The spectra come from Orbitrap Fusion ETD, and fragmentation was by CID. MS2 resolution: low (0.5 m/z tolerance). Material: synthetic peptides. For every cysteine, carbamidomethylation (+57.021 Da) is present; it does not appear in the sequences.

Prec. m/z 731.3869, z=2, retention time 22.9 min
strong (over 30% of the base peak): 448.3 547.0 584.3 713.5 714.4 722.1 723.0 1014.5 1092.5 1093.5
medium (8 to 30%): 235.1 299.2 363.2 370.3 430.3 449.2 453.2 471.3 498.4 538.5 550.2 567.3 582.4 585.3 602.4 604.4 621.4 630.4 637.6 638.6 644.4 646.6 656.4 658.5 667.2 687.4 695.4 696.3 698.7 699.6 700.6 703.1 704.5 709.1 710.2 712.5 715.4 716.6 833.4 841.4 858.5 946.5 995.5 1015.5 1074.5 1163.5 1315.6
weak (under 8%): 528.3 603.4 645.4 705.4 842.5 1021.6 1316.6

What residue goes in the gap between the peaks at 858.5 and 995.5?
For a gap of 137.0, the match is histidine (H), with residue mass 137.1.

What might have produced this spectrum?
1. GLQAPHQPGQPGFK [very strong, 99%]

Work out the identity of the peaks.
b3 at 299.2, b4 at 370.3, y4 at 448.3, y9^2+ at 498.4, y10^2+ at 547.0, y11^2+ at 582.4, b6 at 604.4, y12^2+ at 646.6, y13^2+ at 703.1, precursor-18^2+ at 722.1, y8-17 at 841.4, y8-17 isotope at 842.5, y8 at 858.5, y9 at 995.5, b10 at 1014.5, b10 isotope at 1015.5, y10-18 at 1074.5, y10 at 1092.5, y10 isotope at 1093.5, y11 at 1163.5, b13 at 1315.6, b13 isotope at 1316.6